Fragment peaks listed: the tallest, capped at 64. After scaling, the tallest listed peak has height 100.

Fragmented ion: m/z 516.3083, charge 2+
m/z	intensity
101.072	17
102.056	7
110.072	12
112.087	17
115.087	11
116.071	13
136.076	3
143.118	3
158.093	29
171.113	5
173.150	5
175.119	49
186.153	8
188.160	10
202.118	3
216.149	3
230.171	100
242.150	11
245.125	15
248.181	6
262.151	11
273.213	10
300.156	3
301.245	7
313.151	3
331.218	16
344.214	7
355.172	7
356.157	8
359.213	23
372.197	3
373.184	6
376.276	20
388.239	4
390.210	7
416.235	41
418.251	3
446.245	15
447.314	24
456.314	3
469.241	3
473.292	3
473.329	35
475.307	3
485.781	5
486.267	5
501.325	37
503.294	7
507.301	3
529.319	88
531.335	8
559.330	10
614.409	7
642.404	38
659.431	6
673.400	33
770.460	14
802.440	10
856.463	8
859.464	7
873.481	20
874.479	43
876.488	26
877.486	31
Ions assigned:
175.119: y1
262.151: y2
390.210: y3
503.294: y4
673.400: y6
359.213: b1
416.235: b2
529.319: b3
642.404: b4
770.460: b5
158.093: y1-NH3
245.125: y2-NH3
372.197: y3-H2O
373.184: y3-NH3
486.267: y4-NH3
331.218: a1
388.239: a2
501.325: a3
614.409: a4
507.301: precursor-H2O++
143.118: int GI-CO
171.113: int GI
242.150: int LQ
101.072: immonium Q
102.056: immonium E
112.087: immonium R-NH3
230.171: whole tag
What it could be:
* (+229.16)-EGILQSR, probability 0.99
Modified residues: a TMT 6/10/11-plex tag on the N-terminus | Formula: C41[13C]4H79N12[15N]O14 | Calculated mass: 1030.5974 Da | Precursor error: +4.5 ppm | Explained intensity: 60% | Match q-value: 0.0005 | From protein: Alpha-parvin (Parva, Q9EPC1) | Neutral mass: 1030.602 Da | Residues the ladder does not order: none

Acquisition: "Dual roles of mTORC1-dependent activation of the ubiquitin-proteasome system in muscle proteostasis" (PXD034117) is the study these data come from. The sample was taken from Mus musculus. Sample conditions: material: skeletal muscle. Proteins were subjected to digestion with trypsin. Instrument used: Q Exactive HF.